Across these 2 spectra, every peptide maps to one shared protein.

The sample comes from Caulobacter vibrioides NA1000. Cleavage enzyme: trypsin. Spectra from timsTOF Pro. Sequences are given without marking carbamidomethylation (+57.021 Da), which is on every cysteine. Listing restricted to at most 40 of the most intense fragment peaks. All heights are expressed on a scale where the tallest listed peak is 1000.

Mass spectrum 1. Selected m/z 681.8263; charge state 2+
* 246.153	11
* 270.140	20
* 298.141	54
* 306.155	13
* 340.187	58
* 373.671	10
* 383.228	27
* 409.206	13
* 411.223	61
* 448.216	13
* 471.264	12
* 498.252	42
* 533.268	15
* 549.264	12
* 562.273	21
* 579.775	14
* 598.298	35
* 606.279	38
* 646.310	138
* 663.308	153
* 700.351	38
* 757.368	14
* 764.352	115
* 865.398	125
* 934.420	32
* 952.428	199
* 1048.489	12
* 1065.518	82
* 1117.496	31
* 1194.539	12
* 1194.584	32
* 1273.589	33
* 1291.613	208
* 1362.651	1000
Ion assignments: y2 = 246.15; a3 = 270.14; b3 = 298.14; int(PEL) = 340.19; y8-H2O++ = 373.67; a4 = 383.23; b4 = 411.22; y4 = 448.22; b5 = 498.25; y11++ = 533.27; y5 = 549.26; y6 = 606.28; y13++ = 646.31; y7 = 663.31; b7 = 700.35; b8 = 757.37; y8 = 764.35; y9 = 865.40; y10-H2O = 934.42; y10 = 952.43; y11-NH3 = 1048.49; y11 = 1065.52; b12 = 1117.50; y12 = 1194.54; y13-H2O = 1273.59; y13 = 1291.61; precursor = 1362.65
Leading candidate: APELSTTGGTSDAR
Estimated probability: 99%

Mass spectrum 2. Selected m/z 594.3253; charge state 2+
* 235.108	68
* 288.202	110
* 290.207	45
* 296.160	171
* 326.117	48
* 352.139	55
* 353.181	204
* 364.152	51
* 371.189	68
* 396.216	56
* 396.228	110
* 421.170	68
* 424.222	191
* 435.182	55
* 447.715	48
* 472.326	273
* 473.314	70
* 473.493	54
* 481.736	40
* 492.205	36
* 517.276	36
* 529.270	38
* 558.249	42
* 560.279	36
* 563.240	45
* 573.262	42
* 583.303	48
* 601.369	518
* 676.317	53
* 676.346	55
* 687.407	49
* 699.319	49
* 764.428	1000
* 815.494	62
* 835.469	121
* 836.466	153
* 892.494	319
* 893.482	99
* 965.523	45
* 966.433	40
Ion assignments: int(AY) = 235.11; y2 = 288.20; b3 = 296.16; b4 = 353.18; int(AYE) = 364.15; a5 = 396.23; int(GAYE) = 421.17; b5 = 424.22; y4 = 472.33; y5 = 601.37; y6 = 764.43; y7 = 835.47; y8 = 892.49
Leading candidate: [Gln->pyro-Glu]-QLAGAYEALIR
Estimated probability: 99%

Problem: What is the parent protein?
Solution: Succinyl-diaminopimelate desuccinylase (dapE, B8GYE7).

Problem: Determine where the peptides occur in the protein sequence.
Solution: APELSTTGGTSDAR (324-337), QLAGAYEALIR (369-379).

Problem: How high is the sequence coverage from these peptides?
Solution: 6% of the protein: 25 of 386 residues.